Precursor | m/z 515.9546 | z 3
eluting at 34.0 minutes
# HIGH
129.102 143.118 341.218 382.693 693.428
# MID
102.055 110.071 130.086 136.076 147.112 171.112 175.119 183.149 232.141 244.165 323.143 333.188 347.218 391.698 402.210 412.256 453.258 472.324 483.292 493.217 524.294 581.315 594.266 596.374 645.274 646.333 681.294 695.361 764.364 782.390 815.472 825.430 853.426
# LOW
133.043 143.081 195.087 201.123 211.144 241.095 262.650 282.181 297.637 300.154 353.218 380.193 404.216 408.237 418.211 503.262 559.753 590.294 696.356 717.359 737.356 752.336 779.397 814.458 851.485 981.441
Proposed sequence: RGPAAAGNSAPIAAPPK [near certain]
Formula: C67H112N22O20
Theoretical neutral mass: 1544.8423 Da
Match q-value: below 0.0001
Measured neutral mass: 1544.842 Da
Residues whose order the peaks leave open: R1-A5
Fragment annotation: y3 341.218, y7 693.428, b9-H2O++ 382.693, y1-H2O 129.102, y7++ 347.218, b9++ 391.698, y3++ 171.112, b5 453.258, b6 524.294, b7 581.315, y1 147.112, y5 483.292, b10 853.426, y2 244.165, PI-CO internal 183.149, y1-NH3 130.086, b8 695.361, a10 825.430, b9 782.390, y4 412.256, y6 596.374, APIA internal 353.218, AA internal 143.081, PI internal 211.144, API internal 282.181, b6++ 262.650, b10-H2O++ 418.211

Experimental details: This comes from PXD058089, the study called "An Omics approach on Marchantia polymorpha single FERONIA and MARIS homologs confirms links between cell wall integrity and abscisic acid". This sample is of Marchantia polymorpha origin. Sample conditions: run type: fraction series; material: thallus with rhizoids; pooled conditions: Tak-1, Tak-2, Mpfer-1, Mpmri-1; extract: strong cation exchange fractionation; fraction: SCX fraction 8. Digested with trypsin. Tandem mass spectra were obtained on Q Exactive Plus by means of HCD fragmentation.